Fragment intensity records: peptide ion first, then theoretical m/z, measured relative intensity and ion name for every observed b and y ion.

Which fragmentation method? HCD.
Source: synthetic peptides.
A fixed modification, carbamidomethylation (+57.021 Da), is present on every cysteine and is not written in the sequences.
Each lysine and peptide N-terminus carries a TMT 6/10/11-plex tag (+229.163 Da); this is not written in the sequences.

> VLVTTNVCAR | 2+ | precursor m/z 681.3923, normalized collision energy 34
BEGIN PEAKS
(175.119 35) y1
(246.156 8) y2
(329.239 100) b1
(406.187 5) y3
(442.323 56) b2
(505.255 4) y4
(541.391 36) b3
(619.298 6) y5
(642.439 15) b4
(720.346 9) y6
(743.486 9) b5
(821.393 30) y7
(857.529 21) b6
(920.462 27) y8
(956.598 13) b7
(1033.546 56) y9
(1116.628 6) b8
(1187.666 5) b9
END PEAKS

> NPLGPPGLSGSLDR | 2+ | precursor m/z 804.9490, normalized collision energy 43
BEGIN PEAKS
(175.119 54) y1
(290.146 4) y2
(344.213 100) b1
(403.230 3) y3
(441.266 28) b2
(451.241 3) y9(2+)
(490.262 2) y4
(499.767 3) y10(2+)
(547.283 6) y5
(554.350 17) b3
(611.371 28) b4
(634.315 7) y6
(708.424 2) b5
(747.400 3) y7
(804.421 6) y8
(862.498 5) b7
(901.474 12) y9
(998.527 10) y10
(1055.548 15) y11
(1168.632 4) y12
(1265.685 14) y13
END PEAKS

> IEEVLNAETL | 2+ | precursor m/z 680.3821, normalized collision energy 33
BEGIN PEAKS
(132.102 12) y1
(233.150 54) y2
(343.254 4) b1
(362.192 2) y3
(472.297 6) b2
(601.339 31) b3
(700.408 100) b4
(813.492 71) b5
(927.535 47) b6
(998.572 32) b7
(1127.615 29) b8
(1228.662 2) b9
END PEAKS

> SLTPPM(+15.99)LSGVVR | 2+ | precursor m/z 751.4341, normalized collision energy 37
BEGIN PEAKS
(175.119 40) y1
(274.187 7) y2
(317.202 47) b1
(430.277 58) y4
(486.271 7) y9(2+)
(517.309 6) y5
(531.334 100) b3
(630.393 9) y6
(872.475 4) b6
(971.534 15) y9
(1072.582 4) y10
(1129.612 3) b9
(1185.666 4) y11
(1228.681 3) b10
END PEAKS

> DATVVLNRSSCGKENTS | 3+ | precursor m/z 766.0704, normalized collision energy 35
BEGIN PEAKS
(106.050 2) y1
(207.098 6) y2
(345.197 93) b1
(416.234 33) b2
(512.750 2) y7(2+)
(517.282 51) b3
(549.827 30) b8(2+)
(593.343 8) b9(2+)
(616.350 100) b4
(636.859 4) b10(2+)
(677.833 8) y10(2+)
(715.419 97) b5
(716.874 7) b11(2+)
(734.854 8) y11(2+)
(745.385 32) b12(2+)
(791.396 14) y12(2+)
(807.441 8) y5
(828.503 29) b6
(840.930 13) y13(2+)
(864.462 19) y6
(890.465 11) y14(2+)
(940.989 17) y15(2+)
(942.546 9) b7
(976.507 51) y16(2+)
(1024.493 12) y7
(1111.525 12) y8
(1198.557 18) y9
END PEAKS

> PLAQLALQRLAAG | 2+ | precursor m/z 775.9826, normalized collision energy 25
BEGIN PEAKS
(440.307 20) b2
(487.299 10) y5
(511.344 25) b3
(610.887 30) b9(2+)
(639.403 16) b4
(667.430 39) b10(2+)
(702.948 91) b11(2+)
(728.441 10) y7
(738.467 100) b12(2+)
(752.487 18) b5
(799.478 18) y8
(823.524 19) b6
(912.562 10) y9
(936.608 10) b7
(1040.621 15) y10
(1064.667 5) b8
(1111.658 13) y11
END PEAKS

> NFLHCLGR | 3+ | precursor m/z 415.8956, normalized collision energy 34
BEGIN PEAKS
(175.119 12) y1
(232.140 10) y2
(253.131 1) y4(2+)
(321.661 31) y5(2+)
(344.213 44) b1
(345.224 33) y3
(371.216 11) b4(2+)
(378.203 1) y6(2+)
(451.231 6) b5(2+)
(451.737 4) y7(2+)
(491.282 100) b2
(505.255 92) y4
(604.366 63) b3
(642.314 37) y5
(741.424 4) b4
(755.398 2) y6
(902.466 1) y7
END PEAKS

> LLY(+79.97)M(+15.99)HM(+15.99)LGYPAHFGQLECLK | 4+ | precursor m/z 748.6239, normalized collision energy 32
BEGIN PEAKS
(325.199 6) y3(2+)
(343.254 11) b1
(376.276 100) y1
(489.360 43) y2
(492.235 56) b5(2+)
(565.753 35) b6(2+)
(590.277 17) b12(3+)
(612.336 6) y8(2+)
(622.294 18) b7(2+)
(649.390 88) y3
(650.805 20) b8(2+)
(658.307 12) b14(3+)
(680.866 12) y9(2+)
(699.368 11) b3
(700.993 23) b15(3+)
(716.384 15) y10(2+)
(732.337 23) b9(2+)
(738.688 10) b16(3+)
(764.911 24) y11(2+)
(778.433 90) y4
(781.702 7) b17(3+)
(816.382 19) b11(2+)
(846.403 14) b4
(874.953 18) y13(2+)
(891.517 45) y5
(931.495 24) y14(2+)
(1019.576 13) y6
(1076.597 46) y7
(1223.666 13) y8
END PEAKS

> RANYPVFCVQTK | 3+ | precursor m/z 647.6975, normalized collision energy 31
BEGIN PEAKS
(193.639 3) b1(2+)
(286.179 9) b3(2+)
(303.195 5) y3(2+)
(367.711 15) b4(2+)
(376.276 73) y1
(386.271 3) b1
(416.237 62) b5(2+)
(432.744 5) y5(2+)
(465.772 77) b6(2+)
(477.323 100) y2
(506.278 3) y6(2+)
(539.306 53) b7(2+)
(571.351 8) b3
(619.321 99) b8(2+)
(668.855 35) b9(2+)
(704.450 63) y4
(732.885 41) b10(2+)
(734.415 23) b4
(783.408 6) b11(2+)
(864.481 51) y5
(930.536 35) b6
(1011.549 38) y6
(1077.604 20) b7
(1110.618 5) y7
(1207.671 4) y8
(1237.635 11) b8
(1336.703 9) b9
END PEAKS

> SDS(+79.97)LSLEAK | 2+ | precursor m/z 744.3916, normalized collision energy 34
BEGIN PEAKS
(317.202 22) b1
(376.276 75) y1
(432.229 100) b2
(447.313 75) y2
(576.355 35) y3
(689.440 28) y4
(776.472 37) y5
(889.556 34) y6
(1041.470 9) b7
(1056.554 6) y7
(1112.507 5) b8
END PEAKS

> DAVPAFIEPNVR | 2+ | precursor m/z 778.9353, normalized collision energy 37
BEGIN PEAKS
(175.119 20) y1
(274.187 5) y2
(345.197 46) b1
(416.234 100) b2
(485.283 70) y4
(515.303 88) b3
(612.355 4) b4
(614.326 4) y5
(683.393 17) b5
(727.410 5) y6
(830.461 22) b6
(874.478 6) y7
(943.545 7) b7
(945.515 7) y8
(1042.568 84) y9
(1072.588 12) b8
(1141.636 8) y10
(1212.674 19) y11
(1283.683 1) b10
END PEAKS